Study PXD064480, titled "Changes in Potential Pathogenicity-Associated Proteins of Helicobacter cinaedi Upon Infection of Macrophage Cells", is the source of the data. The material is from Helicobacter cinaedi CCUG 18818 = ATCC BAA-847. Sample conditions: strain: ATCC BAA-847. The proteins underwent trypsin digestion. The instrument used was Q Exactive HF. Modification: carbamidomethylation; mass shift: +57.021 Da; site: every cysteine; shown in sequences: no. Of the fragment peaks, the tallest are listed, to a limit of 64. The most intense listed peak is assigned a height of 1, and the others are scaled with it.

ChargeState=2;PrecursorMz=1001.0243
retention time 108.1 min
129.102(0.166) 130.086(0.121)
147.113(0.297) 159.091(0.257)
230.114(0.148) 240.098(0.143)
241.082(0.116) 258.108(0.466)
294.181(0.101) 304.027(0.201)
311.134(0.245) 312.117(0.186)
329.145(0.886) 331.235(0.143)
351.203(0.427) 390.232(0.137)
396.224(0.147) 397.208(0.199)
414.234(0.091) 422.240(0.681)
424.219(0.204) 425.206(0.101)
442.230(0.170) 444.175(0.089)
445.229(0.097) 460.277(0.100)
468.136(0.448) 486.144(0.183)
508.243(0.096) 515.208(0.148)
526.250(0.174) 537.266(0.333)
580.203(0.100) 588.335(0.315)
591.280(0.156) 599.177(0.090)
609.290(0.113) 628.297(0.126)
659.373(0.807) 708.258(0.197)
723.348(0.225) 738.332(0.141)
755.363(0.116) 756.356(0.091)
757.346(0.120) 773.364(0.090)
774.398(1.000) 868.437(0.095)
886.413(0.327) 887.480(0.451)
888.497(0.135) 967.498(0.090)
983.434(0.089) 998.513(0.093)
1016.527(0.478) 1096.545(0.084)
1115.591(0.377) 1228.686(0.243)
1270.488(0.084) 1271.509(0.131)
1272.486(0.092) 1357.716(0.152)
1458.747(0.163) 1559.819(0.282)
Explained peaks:
147.113 → y(1) +K
331.235 → y(3) +AI
460.277 → y(4) +E
588.335 → y(6) +GA
659.373 → y(7) +A
774.398 → y(8) +N(deam)
887.480 → y(9) +I
1016.527 → y(10) +E
1115.591 → y(11) +V
1228.686 → y(12) +L
1357.716 → y(13) +E
1559.819 → y(15) +TT
258.108 → b(2) +QE
329.145 → b(3) +A
442.230 → b(4) +I
773.364 → b(7) +TTE
129.102 → y(1)-H2O
130.086 → y(1)-NH3
998.513 → y(10)-H2O
240.098 → b(2)-H2O
241.082 → b(2)-NH3
311.134 → b(3)-H2O
312.117 → b(3)-NH3
424.219 → b(4)-H2O
425.206 → b(4)-NH3
526.250 → b(5)-NH3
755.363 → b(7)-H2O
868.437 → b(8)-H2O
967.498 → b(9)-H2O
1096.545 → b(10)-H2O
230.114 → a(2)
414.234 → a(4)
445.229 → internal-ITTE
Match: QEAITTELVEIN(deam)AGAEAIK
How sure: confident
Next best: none close
Mods: deamidation on N12; Elemental formula: C86H145N21O33; Calculated mass: 2000.0314 Da; Intensity explained: 59%; Bonds covered: 14 of 18; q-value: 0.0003; Protein match: ATP synthase gamma chain (atpG, A0AAI8QGD5); Protein's organism: Helicobacter cinaedi; Precursor neutral mass: 2000.034 Da; Residues the ladder does not order: Q1-E2, G14-A15, A17-I18